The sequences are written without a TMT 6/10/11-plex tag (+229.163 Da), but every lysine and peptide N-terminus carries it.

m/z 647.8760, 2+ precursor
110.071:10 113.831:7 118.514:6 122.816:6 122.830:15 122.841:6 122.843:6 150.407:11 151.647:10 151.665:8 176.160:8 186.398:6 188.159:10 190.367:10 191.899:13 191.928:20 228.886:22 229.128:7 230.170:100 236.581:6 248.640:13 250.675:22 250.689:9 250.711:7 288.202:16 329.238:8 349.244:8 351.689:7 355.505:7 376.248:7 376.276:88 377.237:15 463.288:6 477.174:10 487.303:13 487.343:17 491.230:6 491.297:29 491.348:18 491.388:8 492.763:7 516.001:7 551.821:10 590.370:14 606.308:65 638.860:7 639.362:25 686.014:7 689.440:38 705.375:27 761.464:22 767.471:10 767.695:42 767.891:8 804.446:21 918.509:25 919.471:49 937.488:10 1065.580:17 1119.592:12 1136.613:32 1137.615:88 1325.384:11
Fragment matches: 376.276 is y1 +K, 491.297 is y2 +D, 590.370 is y3 +V, 689.440 is y4 +V, 918.509 is y6 +ND, 377.237 is b1 +F, 606.308 is b3 +ND, 705.375 is b4 +V, 804.446 is b5 +V, 919.471 is b6 +D, 349.244 is a1, 463.288 is a2, 639.362 is parent-NH3^2, 230.170 is tag ion
Proposed sequence: FNDVVDK (very strong)
Modified residues: only the fixed ones
Chemical formula: C53[13C]8H97N11[15N]2O17
Calculated mass: 1293.7334 Da
Share of listed intensity explained: 44%
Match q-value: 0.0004

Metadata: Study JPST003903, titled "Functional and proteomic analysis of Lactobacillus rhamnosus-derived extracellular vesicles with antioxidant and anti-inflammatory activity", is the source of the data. Species sampled: Lacticaseibacillus rhamnosus. Recorded for this sample: strain: BS-Pro-8 (KCTC 15876BP); material: bacterial vesicles (extracellular vesicles and cell-derived vesicles, pooled); method: TMT 6-plex, nano-LC C18, Orbitrap Exploris 480; tmt channels: extracellular vesicles and cell-derived vesicles. The peptides result from digestion with trypsin. Fragmentation was carried out by HCD.